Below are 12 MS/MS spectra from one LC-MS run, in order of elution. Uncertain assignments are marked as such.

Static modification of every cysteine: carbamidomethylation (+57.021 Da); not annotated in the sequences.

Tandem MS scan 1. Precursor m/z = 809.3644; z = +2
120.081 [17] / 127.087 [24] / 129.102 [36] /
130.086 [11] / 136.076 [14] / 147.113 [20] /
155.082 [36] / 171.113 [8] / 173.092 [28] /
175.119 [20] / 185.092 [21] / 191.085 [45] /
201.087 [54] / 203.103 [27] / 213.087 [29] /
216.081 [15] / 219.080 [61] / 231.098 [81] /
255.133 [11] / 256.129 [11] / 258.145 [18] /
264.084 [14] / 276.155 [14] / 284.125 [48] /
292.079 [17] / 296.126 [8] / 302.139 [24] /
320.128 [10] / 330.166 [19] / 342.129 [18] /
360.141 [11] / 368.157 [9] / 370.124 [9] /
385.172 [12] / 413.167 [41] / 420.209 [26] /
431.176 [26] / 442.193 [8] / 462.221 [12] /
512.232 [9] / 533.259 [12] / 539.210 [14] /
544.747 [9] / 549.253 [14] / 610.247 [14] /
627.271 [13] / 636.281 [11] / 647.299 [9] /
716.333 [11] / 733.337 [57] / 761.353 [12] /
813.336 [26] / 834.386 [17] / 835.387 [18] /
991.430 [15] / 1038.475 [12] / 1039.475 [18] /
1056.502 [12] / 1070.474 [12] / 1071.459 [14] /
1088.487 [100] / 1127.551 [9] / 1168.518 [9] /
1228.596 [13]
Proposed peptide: AETEVPSE[Methyl]NNAADEK
Reliability: 85%
Theoretical neutral mass: 1616.7166 Da
Backbone bonds with an ion: 11 of 14
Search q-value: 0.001
Protein: Peptidyl-prolyl cis-trans isomerase (TDE_2287, Q73KD1)
Order taken from the database: A1-E2, S7-E8, A12-D13
Matched peaks: 129.102 y1-H2O, 130.086 y1-NH3, 147.113 y1, 173.092 a2, 201.087 b2, 258.145 y2-H2O, 276.155 y2, 284.125 b3-H2O, 302.139 b3, 330.166 int TEV, 342.129 int ETE-H2O, 360.141 int ETE, 413.167 b4-H2O, 431.176 b4, 442.193 int PSE[Methyl]N, 462.221 y4, 512.232 b5-H2O, 533.259 y5, 544.747 y10(2+), 627.271 int PSE[Methyl]NNA, 647.299 y6, 761.353 y7, 991.430 y9, 1070.474 y10-H2O, 1071.459 y10-NH3, 1088.487 y10

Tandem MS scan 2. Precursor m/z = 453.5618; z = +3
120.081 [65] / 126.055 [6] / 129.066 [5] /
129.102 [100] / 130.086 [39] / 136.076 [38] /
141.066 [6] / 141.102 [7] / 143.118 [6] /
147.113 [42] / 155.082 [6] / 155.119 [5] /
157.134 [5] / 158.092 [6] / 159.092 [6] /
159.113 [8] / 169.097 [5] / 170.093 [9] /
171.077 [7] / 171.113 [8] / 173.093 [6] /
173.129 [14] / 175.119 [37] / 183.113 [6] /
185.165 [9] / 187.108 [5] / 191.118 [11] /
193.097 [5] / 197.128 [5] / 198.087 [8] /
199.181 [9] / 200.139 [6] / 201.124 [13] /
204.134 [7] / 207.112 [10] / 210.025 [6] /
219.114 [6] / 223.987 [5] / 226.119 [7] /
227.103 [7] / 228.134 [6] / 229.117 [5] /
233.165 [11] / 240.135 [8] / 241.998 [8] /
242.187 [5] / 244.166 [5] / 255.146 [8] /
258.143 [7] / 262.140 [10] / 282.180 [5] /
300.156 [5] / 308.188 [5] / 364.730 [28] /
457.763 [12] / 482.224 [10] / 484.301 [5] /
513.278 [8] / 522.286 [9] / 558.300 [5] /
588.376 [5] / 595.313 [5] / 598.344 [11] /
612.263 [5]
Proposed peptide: KEMSSSILGYDK selected as M+1
Reliability: 70%
Matched peaks: 129.102 y1-H2O, 130.086 y1-NH3, 136.076 immonium Y, 147.113 y1, 240.135 b2-H2O, 258.143 b2, 262.140 y2, 482.224 y4, 595.313 y5

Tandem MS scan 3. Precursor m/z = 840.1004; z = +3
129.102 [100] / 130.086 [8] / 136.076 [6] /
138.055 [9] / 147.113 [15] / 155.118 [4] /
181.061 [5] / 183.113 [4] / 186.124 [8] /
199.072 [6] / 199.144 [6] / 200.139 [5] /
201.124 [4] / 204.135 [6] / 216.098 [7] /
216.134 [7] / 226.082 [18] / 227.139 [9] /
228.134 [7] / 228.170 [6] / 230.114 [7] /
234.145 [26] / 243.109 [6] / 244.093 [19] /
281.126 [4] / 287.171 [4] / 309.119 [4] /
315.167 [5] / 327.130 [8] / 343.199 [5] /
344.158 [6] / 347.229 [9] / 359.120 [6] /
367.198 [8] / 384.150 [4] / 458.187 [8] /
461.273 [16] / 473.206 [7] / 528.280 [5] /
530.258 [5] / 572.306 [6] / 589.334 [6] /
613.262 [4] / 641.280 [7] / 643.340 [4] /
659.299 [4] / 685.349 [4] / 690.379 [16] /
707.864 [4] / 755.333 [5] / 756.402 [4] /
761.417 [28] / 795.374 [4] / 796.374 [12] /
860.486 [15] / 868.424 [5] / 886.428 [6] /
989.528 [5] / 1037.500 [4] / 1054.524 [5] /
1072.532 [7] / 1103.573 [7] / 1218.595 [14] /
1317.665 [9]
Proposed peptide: ENTGKENISVKVDNEVATQNLSK selected as M+1
Reliability: 99%
Theoretical neutral mass: 2516.2718 Da
Backbone bonds with an ion: 17 of 22
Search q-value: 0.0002
Protein: UPF0033 domain-containing protein (TDE_0677, Q73PW8)
Order taken from the database: E1-N2, T3-K5, N7-I8, S9-V10
Matched peaks: 129.102 y1-H2O, 130.086 y1-NH3, 147.113 y1, 183.113 int IS-H2O, 186.124 int GK, 200.139 int NI-CO, 201.124 int IS, 216.098 a2, 216.134 y2-H2O, 226.082 b2-H2O, 228.134 int NI, 228.170 int VK, 230.114 int TQ, 234.145 y2, 243.109 int QN, 244.093 b2, 287.171 int TGK, 315.167 int GKE, 327.130 b3-H2O, 343.199 int KVD, 344.158 int TQN, 347.229 y3, 359.120 int DNE, 384.150 b4-H2O, 458.187 int VDNE, 461.273 y4, 530.258 b5, 572.306 y5-NH3, 589.334 y5, 659.299 b6, 690.379 y6, 707.864 b13(2+), 755.333 b7-H2O, 761.417 y7, 860.486 y8, 868.424 b8-H2O, 886.428 b8, 989.528 y9, 1054.524 b10-H2O, 1072.532 b10, 1103.573 y10, 1218.595 y11, 1317.665 y12

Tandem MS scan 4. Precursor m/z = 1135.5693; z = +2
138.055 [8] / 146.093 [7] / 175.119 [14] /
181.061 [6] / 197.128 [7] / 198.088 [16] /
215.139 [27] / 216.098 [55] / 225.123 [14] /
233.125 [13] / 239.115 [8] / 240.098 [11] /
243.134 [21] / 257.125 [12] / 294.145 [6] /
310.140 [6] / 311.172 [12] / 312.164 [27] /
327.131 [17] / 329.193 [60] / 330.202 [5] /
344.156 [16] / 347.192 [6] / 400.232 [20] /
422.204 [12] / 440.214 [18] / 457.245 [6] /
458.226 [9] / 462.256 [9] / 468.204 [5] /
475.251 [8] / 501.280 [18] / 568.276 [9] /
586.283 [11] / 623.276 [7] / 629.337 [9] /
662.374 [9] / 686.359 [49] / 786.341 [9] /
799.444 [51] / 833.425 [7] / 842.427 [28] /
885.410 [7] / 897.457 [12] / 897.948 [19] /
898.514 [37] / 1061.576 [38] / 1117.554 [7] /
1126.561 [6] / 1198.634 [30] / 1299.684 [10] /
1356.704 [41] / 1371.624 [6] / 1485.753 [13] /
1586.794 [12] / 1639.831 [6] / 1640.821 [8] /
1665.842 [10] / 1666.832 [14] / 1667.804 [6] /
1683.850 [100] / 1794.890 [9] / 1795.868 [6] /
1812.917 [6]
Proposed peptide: ELSQQPTEGTHYVLGQTAPGR selected as M+1
Reliability: 99%
Theoretical neutral mass: 2268.1135 Da
Backbone bonds with an ion: 17 of 20
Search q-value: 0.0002
Protein: Lipoprotein, putative (TDE_1246, Q73NA9)
Order taken from the database: E1-L2, S3-Q4, P19-G20
Matched peaks: 175.119 y1, 198.088 int SQ-H2O, 215.139 a2, 216.098 int SQ, 225.123 b2-H2O, 239.115 int TH, 243.134 b2, 257.125 int QQ, 312.164 y3-NH3, 329.193 y3, 344.156 int SQQ, 400.232 y4, 440.214 b4-H2O, 457.245 int LSQQ, 458.226 b4, 501.280 y5, 568.276 b5-H2O, 586.283 b5, 623.276 int PTEGTH, 629.337 y6, 686.359 y7, 799.444 y8, 833.425 y16-H2O(2+), 842.427 y16(2+), 897.457 y17-H2O(2+), 897.948 y17-NH3(2+), 898.514 y9, 1061.576 y10, 1126.561 prec-NH3(2+), 1198.634 y11, 1299.684 y12, 1356.704 y13, 1371.624 b12, 1485.753 y14, 1586.794 y15, 1665.842 y16-H2O, 1666.832 y16-NH3, 1683.850 y16, 1794.890 y17-NH3

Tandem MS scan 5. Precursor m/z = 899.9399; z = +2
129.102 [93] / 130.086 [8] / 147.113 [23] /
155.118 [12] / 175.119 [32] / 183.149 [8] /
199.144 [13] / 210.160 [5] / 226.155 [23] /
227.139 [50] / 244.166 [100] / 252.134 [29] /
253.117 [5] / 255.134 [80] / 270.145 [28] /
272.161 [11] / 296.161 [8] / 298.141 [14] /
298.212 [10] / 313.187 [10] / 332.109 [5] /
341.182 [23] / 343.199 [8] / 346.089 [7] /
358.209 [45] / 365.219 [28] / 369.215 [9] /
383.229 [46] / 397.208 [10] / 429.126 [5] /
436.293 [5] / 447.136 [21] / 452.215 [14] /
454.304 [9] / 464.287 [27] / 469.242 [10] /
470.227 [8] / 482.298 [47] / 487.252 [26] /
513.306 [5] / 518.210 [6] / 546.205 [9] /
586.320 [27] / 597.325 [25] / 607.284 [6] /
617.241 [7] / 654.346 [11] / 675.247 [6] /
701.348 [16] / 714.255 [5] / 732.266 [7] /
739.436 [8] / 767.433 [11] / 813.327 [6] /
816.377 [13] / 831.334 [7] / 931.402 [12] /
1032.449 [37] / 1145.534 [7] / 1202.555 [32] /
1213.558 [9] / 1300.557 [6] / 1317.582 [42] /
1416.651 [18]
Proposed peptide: [Delta:H(2)C(2)]-IDKVDGITDDDVENPK
Reliability: 90%
Theoretical neutral mass: 1797.8632 Da
Backbone bonds with an ion: 14 of 15
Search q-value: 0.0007
Protein: Cytoplasmic filament protein A (cfpA, Q73PF7)
Order taken from the database: I1-D2
Matched peaks: 129.102 y1-H2O, 130.086 y1-NH3, 147.113 y1, 226.155 y2-H2O, 227.139 a2, 244.166 y2, 255.134 b2, 272.161 int GIT, 332.109 int TDD, 341.182 y3-NH3, 343.199 int DKV, 346.089 int DDD, 358.209 y3, 365.219 b3-H2O, 383.229 b3, 447.136 int TDDD, 454.304 a4, 464.287 b4-H2O, 469.242 y4-H2O, 470.227 y4-NH3, 482.298 b4, 487.252 y4, 586.320 y5, 597.325 b5, 607.284 b11(2+), 654.346 b6, 701.348 y6, 739.436 a7, 767.433 b7, 816.377 y7, 931.402 y8, 1032.449 y9, 1145.534 y10, 1202.555 y11, 1213.558 b11, 1300.557 y12-NH3, 1317.582 y12, 1416.651 y13

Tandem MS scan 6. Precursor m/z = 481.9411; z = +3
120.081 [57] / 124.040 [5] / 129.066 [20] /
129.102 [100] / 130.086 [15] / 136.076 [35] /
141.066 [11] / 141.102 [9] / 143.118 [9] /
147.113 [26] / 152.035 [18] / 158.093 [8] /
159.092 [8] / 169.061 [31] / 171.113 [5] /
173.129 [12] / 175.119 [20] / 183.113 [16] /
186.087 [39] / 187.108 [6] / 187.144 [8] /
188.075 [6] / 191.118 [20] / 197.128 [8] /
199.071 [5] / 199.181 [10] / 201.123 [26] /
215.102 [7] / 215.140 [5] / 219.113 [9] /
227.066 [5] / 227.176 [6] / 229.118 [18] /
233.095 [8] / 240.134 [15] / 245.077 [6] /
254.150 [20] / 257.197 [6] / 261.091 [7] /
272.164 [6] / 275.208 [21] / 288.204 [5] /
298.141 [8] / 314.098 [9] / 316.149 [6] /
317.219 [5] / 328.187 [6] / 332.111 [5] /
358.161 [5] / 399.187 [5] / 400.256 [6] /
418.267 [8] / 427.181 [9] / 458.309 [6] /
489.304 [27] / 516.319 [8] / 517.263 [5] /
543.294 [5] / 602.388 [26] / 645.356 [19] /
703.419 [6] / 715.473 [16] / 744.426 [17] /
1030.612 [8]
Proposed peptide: GQVEDSLLIAE[Methyl]KK
Reliability: 90%
Theoretical neutral mass: 1442.7981 Da
Backbone bonds with an ion: 8 of 12
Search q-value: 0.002
Protein: Peptide ABC transporter, peptide-binding protein OppA (oppA, Q73NT1)
Order taken from the database: G1-Q2, V3-E4, D5-L7
Matched peaks: 129.102 y1-H2O, 130.086 y1-NH3, 147.113 y1, 158.093 a2, 169.061 b2-NH3, 186.087 b2, 201.123 y3-NH3(2+), 257.197 y2-H2O, 275.208 y2, 298.141 int DSL-H2O, 314.098 int EDS-H2O, 316.149 int DSL, 328.187 int IAE[Methyl], 332.111 int EDS, 400.256 y3-H2O, 418.267 y3, 489.304 y4, 602.388 y5, 715.473 y6, 1030.612 y9

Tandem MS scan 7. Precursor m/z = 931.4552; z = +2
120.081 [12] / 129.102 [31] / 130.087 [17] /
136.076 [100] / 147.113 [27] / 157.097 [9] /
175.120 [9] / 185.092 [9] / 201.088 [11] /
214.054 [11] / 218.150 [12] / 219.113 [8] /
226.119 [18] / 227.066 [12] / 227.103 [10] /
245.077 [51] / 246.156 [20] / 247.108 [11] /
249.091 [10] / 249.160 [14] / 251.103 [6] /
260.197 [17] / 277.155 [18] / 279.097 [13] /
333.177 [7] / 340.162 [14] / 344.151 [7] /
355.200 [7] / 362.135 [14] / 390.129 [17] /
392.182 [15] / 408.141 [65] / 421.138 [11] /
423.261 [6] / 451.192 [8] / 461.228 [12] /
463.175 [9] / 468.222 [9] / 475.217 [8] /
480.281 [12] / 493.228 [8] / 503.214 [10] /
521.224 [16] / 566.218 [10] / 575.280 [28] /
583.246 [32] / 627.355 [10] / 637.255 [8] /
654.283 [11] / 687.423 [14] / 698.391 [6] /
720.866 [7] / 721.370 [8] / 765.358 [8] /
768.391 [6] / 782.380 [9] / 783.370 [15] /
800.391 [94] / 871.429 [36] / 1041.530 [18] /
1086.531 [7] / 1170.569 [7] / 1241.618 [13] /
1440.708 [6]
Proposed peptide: EDYLVAEGIAPQNGADAK selected as M+1
Reliability: 99%
Theoretical neutral mass: 1859.8901 Da
Backbone bonds with an ion: 12 of 17
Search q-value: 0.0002
Protein: RNA-binding protein KhpB N-terminal domain-containing protein (TDE_2682, Q73J93)
Order taken from the database: E1-D2, G8-I9, P11-Q12, N13-A15
Matched peaks: 129.102 y1-H2O, 130.087 y1-NH3, 136.076 immonium Y, 147.113 y1, 201.088 int AE, 218.150 y2, 226.119 int PQ, 227.066 b2-H2O, 245.077 b2, 249.160 int YL-CO, 251.103 int DY-CO, 277.155 int YL, 279.097 int DY, 333.177 y3, 340.162 int PQN, 390.129 b3-H2O, 392.182 int DYL, 408.141 b3, 468.222 int PQNGA, 493.228 a4, 503.214 b4-H2O, 521.224 b4, 575.280 y6, 583.246 int PQNGAD, 782.380 y8-H2O, 783.370 y8-NH3, 800.391 y8, 871.429 y9, 1041.530 y11, 1170.569 y12, 1241.618 y13

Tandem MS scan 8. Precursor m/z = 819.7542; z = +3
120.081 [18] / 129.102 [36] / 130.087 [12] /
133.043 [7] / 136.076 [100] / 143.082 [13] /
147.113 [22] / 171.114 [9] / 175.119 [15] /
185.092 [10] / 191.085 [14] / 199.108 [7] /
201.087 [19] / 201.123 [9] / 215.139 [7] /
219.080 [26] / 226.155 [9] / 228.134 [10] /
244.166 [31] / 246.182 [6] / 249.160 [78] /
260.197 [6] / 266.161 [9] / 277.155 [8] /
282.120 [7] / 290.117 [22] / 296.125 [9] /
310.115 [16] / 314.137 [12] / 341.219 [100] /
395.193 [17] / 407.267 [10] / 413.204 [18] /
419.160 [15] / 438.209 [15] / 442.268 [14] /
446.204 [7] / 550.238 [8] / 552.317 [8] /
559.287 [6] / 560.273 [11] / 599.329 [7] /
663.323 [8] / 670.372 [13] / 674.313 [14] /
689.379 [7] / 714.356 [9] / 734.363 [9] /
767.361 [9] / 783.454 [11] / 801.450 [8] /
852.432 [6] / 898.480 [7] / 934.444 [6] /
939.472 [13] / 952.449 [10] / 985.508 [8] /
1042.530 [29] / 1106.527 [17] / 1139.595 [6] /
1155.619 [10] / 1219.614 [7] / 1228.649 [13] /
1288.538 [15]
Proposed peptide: YIN[Deamidated]GHKPSTQTPSFNLDITPPK selected as M+1
Reliability: 90%
Theoretical neutral mass: 2455.2383 Da
Backbone bonds with an ion: 10 of 21
Protein: OmpA family protein (TDE_2028, Q73L37)
Order taken from the database: Y1-I2, N3-K6, P7-T11, S13-N15, D17-I18
Matched peaks: 120.081 immonium F, 129.102 y1-H2O, 130.087 y1-NH3, 136.076 immonium Y, 147.113 y1, 171.114 y3(2+), 185.092 int PS, 199.108 int TP, 215.139 int IT, 226.155 y2-H2O, 228.134 int NL, 244.166 y2, 249.160 a2, 266.161 int HK, 277.155 b2, 310.115 int N[Deamidated]GH, 341.219 y3, 438.209 int N[Deamidated]GHK, 442.268 y4, 446.204 int PSFN, 559.287 int PSFNL, 663.323 b12(2+), 670.372 y6, 674.313 int PSFNLD, 714.356 b6, 783.454 y7, 1228.649 y11

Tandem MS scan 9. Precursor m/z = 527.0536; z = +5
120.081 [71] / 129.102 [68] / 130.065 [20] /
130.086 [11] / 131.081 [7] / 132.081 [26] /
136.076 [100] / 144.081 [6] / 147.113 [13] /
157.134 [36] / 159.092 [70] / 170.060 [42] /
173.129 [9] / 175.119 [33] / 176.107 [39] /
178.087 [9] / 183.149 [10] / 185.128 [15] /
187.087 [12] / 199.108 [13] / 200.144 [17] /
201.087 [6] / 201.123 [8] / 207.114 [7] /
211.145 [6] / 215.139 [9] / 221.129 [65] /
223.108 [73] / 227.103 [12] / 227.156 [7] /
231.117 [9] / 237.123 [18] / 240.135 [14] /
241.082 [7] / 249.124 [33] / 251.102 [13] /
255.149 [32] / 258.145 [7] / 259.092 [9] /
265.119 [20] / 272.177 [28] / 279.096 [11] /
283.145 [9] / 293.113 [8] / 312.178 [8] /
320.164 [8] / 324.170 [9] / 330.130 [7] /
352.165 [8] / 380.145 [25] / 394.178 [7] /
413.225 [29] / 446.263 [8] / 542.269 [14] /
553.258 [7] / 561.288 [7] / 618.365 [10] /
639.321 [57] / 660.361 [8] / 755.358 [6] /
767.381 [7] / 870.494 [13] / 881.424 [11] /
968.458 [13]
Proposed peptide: WLSYEEALEKFEHSNQPETHR selected as M+1
Reliability: 99%
Theoretical neutral mass: 2629.2197 Da
Backbone bonds with an ion: 10 of 20
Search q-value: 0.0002
Protein: Phosphoribulokinase/uridine kinase family protein (TDE_2289, Q73KC9)
Order taken from the database: W1-E9, K10-E12
Matched peaks: 120.081 immonium F, 136.076 immonium Y, 159.092 immonium W, 175.119 y1, 207.114 y3(2+), 272.177 a2, 312.178 y2, 320.164 y5(2+), 330.130 int EEA, 380.145 int SYE, 413.225 y3, 542.269 y4, 553.258 y9(2+), 639.321 y5, 755.358 y12(2+), 767.381 y6, 881.424 y7, 968.458 y8

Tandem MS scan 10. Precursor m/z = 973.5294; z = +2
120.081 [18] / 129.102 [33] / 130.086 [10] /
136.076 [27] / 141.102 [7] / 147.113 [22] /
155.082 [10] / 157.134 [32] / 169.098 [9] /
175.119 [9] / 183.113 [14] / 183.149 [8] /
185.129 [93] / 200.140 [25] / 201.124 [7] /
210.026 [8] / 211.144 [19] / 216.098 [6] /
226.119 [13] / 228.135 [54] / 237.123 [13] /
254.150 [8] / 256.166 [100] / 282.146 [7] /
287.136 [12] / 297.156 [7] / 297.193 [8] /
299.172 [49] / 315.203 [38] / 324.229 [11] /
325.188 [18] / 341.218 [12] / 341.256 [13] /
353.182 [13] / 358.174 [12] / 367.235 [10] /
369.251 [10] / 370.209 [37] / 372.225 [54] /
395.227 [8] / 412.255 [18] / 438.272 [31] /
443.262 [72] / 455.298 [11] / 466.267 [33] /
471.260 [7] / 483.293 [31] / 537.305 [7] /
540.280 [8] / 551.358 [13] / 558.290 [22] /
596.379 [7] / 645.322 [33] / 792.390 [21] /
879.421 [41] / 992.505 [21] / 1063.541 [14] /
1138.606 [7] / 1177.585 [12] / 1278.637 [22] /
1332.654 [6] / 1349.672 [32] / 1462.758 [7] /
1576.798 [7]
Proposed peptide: IAALNIATNALSFSDAGPAK selected as M+1
Reliability: 99%
Theoretical neutral mass: 1944.0316 Da
Backbone bonds with an ion: 17 of 19
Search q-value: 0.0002
Protein: Antigen, putative (TDE_2242, Q73KH6)
Order taken from the database: I1-A2, P18-A19
Matched peaks: 120.081 immonium F, 129.102 y1-H2O, 130.086 y1-NH3, 141.102 int PA-CO, 147.113 y1, 155.082 int GP, 157.134 a2, 169.098 int PA, 185.129 b2, 200.140 y2-H2O, 201.124 y2-NH3, 216.098 int TN, 226.119 int AGP, 228.135 int LN, 256.166 b3, 287.136 int ATN, 297.156 int AGPA, 297.193 y3-H2O, 299.172 int ALN, 315.203 y3, 341.218 int LNI, 341.256 a4, 358.174 int ATNA, 369.251 b4, 370.209 int AALN, 372.225 y4, 412.255 int ALNI, 443.262 y5, 455.298 a5, 466.267 b5-NH3, 483.293 b5, 540.280 y6-H2O, 558.290 y6, 596.379 b6, 645.322 y7, 792.390 y8, 879.421 y9, 992.505 y10, 1063.541 y11, 1177.585 y12, 1278.637 y13, 1332.654 y14-NH3, 1349.672 y14, 1462.758 y15, 1576.798 y16

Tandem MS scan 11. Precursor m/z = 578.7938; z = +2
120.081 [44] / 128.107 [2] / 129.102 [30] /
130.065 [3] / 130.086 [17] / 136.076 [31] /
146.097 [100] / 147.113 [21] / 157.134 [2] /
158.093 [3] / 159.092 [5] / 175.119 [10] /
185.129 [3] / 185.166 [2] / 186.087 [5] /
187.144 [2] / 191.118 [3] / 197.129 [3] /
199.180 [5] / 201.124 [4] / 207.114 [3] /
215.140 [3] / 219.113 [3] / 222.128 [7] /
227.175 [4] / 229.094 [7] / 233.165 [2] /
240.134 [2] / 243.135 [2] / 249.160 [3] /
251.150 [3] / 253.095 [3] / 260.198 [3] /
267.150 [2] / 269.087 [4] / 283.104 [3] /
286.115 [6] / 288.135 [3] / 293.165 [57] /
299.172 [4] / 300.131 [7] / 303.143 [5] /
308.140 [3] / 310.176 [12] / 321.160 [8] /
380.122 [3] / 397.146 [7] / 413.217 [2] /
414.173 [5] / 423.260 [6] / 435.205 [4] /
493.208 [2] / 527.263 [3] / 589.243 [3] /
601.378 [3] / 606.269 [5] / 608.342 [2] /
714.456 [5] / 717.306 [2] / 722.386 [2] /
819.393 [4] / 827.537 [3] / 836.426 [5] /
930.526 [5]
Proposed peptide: [Delta:H(2)C(2)]-FFNNGQLYK
Reliability: 85%
Theoretical neutral mass: 1155.5713 Da
Backbone bonds with an ion: 7 of 8
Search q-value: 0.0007
Protein: Oligopeptide/dipeptide ABC transporter, periplasmic peptide-binding protein, putative (TDE_0985, Q73P15)
Order taken from the database: F1-F2
Matched peaks: 120.081 immonium F, 129.102 y1-H2O, 130.086 y1-NH3, 136.076 immonium Y, 146.097 a1, 147.113 y1, 158.093 int GQ-CO, 186.087 int GQ, 229.094 int NN, 286.115 int NNG, 293.165 a2, 299.172 int GQL, 300.131 int NGQ, 310.176 y2, 321.160 b2, 413.217 int NGQL, 414.173 int NNGQ, 423.260 y3, 435.205 b3, 589.243 b5-NH3, 606.269 b5, 608.342 y5, 717.306 b6-NH3, 722.386 y6, 819.393 y7-NH3, 836.426 y7

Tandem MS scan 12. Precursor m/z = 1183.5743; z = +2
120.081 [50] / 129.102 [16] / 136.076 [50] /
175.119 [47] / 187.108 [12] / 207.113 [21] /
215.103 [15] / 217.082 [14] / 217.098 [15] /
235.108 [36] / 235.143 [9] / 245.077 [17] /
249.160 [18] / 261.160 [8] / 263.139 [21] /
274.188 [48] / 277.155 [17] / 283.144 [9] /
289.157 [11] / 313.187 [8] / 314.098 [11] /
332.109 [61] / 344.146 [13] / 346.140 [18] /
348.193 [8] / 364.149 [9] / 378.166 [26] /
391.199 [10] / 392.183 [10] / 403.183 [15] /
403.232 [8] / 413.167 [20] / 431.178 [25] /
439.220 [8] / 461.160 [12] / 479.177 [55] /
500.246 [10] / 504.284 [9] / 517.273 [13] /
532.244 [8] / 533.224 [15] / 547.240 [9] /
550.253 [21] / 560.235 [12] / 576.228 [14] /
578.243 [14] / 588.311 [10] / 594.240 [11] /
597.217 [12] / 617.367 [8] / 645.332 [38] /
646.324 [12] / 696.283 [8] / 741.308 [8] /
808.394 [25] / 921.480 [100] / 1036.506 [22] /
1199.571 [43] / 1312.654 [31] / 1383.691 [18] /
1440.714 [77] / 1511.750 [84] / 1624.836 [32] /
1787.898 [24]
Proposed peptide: FSEDVYIAGAIYDLYGANEVR selected as M+1
Reliability: 99%
Theoretical neutral mass: 2364.1274 Da
Backbone bonds with an ion: 19 of 20
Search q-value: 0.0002
Protein: BNR domain protein (TDE_2709, Q73J67)
Order taken from the database: F1-S2
Matched peaks: 120.081 immonium F, 136.076 immonium Y, 175.119 y1, 187.108 int DV-CO, 207.113 a2, 215.103 int DV, 217.082 int SE, 217.098 b2-H2O, 235.108 b2, 235.143 int VY-CO, 245.077 int ED, 249.160 int YI-CO, 263.139 int VY, 274.188 y2, 277.155 int YI, 313.187 int IAGA, 314.098 int SED-H2O, 332.109 int SED, 344.146 int EDV, 346.140 b3-H2O, 348.193 int YIA, 364.149 b3, 378.166 int DVY, 392.183 int IYD, 403.232 y3, 431.178 int SEDV, 479.177 b4, 500.246 y4-NH3, 517.273 y4, 550.253 a5, 560.235 b5-H2O, 578.243 b5, 588.311 y5, 645.332 y6, 741.308 b6, 808.394 y7, 921.480 y8, 1036.506 y9, 1199.571 y10, 1312.654 y11, 1383.691 y12, 1440.714 y13, 1511.750 y14, 1624.836 y15, 1787.898 y16

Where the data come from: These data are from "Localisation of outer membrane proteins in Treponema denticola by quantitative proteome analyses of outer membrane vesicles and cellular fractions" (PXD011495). Species sampled: Treponema denticola ATCC 35405. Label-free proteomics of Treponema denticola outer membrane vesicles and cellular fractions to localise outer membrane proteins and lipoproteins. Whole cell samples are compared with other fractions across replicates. Sample conditions: strain: ATCC 35405. Protease for the digest: trypsin. Which instrument and fragmentation? Q Exactive and HCD.